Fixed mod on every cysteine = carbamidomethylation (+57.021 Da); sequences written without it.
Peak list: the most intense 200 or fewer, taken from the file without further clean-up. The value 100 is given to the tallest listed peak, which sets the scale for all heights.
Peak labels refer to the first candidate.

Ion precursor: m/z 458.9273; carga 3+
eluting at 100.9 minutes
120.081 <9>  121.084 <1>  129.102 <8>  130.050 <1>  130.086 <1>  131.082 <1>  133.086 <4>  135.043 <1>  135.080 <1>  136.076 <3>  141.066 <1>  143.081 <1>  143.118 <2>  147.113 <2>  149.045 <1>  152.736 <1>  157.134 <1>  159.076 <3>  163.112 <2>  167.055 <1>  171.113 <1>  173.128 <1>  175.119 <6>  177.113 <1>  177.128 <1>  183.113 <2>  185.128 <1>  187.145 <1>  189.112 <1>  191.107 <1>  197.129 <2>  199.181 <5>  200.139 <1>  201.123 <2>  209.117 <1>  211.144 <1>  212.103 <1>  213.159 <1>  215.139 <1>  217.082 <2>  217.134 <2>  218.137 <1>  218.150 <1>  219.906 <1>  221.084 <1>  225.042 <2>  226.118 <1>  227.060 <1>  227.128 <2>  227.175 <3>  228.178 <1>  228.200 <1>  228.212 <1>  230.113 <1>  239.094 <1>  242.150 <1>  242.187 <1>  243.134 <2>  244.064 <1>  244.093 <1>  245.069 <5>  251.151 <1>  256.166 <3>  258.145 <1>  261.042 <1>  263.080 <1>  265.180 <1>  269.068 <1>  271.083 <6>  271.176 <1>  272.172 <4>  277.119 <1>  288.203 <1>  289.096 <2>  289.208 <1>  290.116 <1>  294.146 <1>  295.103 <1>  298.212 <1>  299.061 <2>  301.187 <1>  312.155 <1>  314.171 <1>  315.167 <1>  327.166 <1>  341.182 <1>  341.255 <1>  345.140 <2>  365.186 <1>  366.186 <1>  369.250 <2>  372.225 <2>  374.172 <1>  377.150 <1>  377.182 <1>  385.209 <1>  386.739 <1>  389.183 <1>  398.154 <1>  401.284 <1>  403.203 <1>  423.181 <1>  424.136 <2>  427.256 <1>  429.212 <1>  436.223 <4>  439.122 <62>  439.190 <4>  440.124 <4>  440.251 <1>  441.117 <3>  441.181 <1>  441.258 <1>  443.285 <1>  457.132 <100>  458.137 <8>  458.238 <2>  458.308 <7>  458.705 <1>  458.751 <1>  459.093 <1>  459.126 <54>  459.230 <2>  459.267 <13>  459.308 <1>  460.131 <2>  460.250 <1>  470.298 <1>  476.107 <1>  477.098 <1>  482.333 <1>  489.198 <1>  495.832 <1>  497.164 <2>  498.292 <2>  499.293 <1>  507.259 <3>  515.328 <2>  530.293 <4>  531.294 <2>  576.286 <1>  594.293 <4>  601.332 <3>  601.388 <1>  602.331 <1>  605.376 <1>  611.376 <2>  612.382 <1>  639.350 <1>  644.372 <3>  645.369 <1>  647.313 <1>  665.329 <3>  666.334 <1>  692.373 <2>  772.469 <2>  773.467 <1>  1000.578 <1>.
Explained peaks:
| m/z | ion |
|---|---|
| 147.113 | y1 |
| 218.150 | y2 |
| 365.186 | y3 |
| 436.223 | y4 |
| 507.259 | y5 |
| 594.293 | y6 |
| 665.329 | y7 |
| 227.175 | b2 |
| 298.212 | b3 |
| 369.250 | b4 |
| 482.333 | b5 |
| 611.376 | b6 |
| 129.102 | y1-H2O |
| 130.086 | y1-NH3 |
| 200.139 | y2-H2O |
| 201.123 | y2-NH3 |
| 301.187 | y3-CH4SO |
| 372.225 | y4-CH4SO |
| 530.293 | y6-CH4SO |
| 576.286 | y6-H2O |
| 601.332 | y7-CH4SO |
| 647.313 | y7-H2O |
| 199.181 | a2 |
| 341.255 | a4 |
| 228.178 | b2 13C |
| 531.294 | y6-CH4SO 13C |
| 602.331 | y7-CH4SO 13C |
| 612.382 | b6 13C |
| 666.334 | y7 13C |
Candidate: LLAALEVASAAM(+15.99)AK (90%)
Mods: oxidation on M12
Chemical formula: C60H107N15O19S
Calculated mass: 1373.7588 Da
Matched intensity: 13%
Source protein: Serine/threonine-protein kinase ULK3 (ULK3, Q6PHR2)
Species: Homo sapiens
Neutral mass: 1373.760 Da
Residues the ladder does not order: none

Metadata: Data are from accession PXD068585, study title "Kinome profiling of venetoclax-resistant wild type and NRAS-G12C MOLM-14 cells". Sampled organism(s): Homo sapiens. Experimental condition: strain: MOLM-14; material: cells; genotype: NRAS G12C; extract: multiplexed kinase inhibitor bead enrichment. Protease for the digest: trypsin. These are HCD spectra acquired on Q Exactive HF.